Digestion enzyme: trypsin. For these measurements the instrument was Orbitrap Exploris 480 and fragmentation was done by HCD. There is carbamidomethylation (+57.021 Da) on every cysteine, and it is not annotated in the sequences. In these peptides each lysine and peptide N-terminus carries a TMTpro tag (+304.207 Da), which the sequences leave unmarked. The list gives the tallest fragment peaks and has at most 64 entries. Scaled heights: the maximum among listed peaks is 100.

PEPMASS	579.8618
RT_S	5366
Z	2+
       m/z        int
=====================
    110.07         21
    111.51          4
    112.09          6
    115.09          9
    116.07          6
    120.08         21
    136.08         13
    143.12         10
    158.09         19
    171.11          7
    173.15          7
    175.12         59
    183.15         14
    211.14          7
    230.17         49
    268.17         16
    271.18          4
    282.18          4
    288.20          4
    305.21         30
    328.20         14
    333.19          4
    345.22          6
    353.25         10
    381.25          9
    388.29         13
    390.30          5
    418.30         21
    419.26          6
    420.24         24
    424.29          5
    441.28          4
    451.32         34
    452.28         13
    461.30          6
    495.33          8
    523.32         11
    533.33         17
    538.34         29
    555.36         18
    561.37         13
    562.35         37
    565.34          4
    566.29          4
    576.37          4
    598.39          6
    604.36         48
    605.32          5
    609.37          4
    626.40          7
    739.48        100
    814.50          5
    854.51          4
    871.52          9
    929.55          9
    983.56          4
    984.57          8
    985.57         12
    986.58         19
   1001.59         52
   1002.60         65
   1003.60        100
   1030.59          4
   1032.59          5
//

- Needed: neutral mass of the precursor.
  From (m/z − 1.00728) × 2 we get 1157.709 Da.

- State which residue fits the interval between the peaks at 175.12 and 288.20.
  The spacing of 113.08 matches leucine or isoleucine (L/I), whose residue mass is 113.08.

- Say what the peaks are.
  - imm R-NH3, 112.09
- y1-NH3, 158.09
- y1, 175.12
- internal PIG, 268.17
- y2-NH3, 271.18
- internal LAP, 282.18
- y2, 288.20
- cleaved tag, 305.21
- y3-NH3, 328.20
- y3, 345.22
- internal PIGI, 381.25
- b1, 420.24
- y4-NH3, 441.28
- b2, 533.33
- y5-NH3, 538.34
- y5, 555.36
- a3, 576.37
- b3, 604.36
- y6-NH3, 609.37
- y6, 626.40
- y7, 739.48
- b5, 814.50
- b6, 871.52

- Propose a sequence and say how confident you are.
  DLAPIGIR
Probability correct: 0.99

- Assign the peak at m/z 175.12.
  The m/z 175.12 peak is y1, meaning the last residue (R), charge 1+.

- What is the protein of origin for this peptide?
  3-hydroxyacyl-CoA dehydrogenase type-2 (HSD17B10, Q99714), residues 185 to 192.